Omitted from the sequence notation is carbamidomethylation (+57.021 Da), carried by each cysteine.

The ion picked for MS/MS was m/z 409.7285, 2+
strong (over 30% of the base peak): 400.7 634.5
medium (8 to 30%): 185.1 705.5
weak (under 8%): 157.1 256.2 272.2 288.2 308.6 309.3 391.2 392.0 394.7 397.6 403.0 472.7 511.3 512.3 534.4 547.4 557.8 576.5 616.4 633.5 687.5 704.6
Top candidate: IASFSGTK[+8.0142]
Confidence: 99%
Modifications: a heavy SILAC label on K8
Molecular formula: C30[13C]6H59N7[15N]2O12
Error: -0.1 ppm
From protein: Pyruvate carboxylase (pycA, A0A0H3JRU9)
Position in protein: 505-512
Species: Staphylococcus aureus
Observed mass: 817.442 Da
Residues the ladder does not order: F4-K8
Peak labels:
prec-H2O++ 400.7
y6 634.5
b2 185.1
y7 705.5
a2 157.1
y6-H2O 616.4
y5 547.4
y7-H2O 687.5

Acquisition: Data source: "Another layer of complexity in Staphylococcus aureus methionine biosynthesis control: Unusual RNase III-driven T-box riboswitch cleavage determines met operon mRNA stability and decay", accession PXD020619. The sample derives from Staphylococcus aureus subsp. aureus str. Newman. Enzyme used for proteolysis: trypsin. These are CID spectra. Low-resolution MS/MS; allow 0.5 m/z on fragment masses.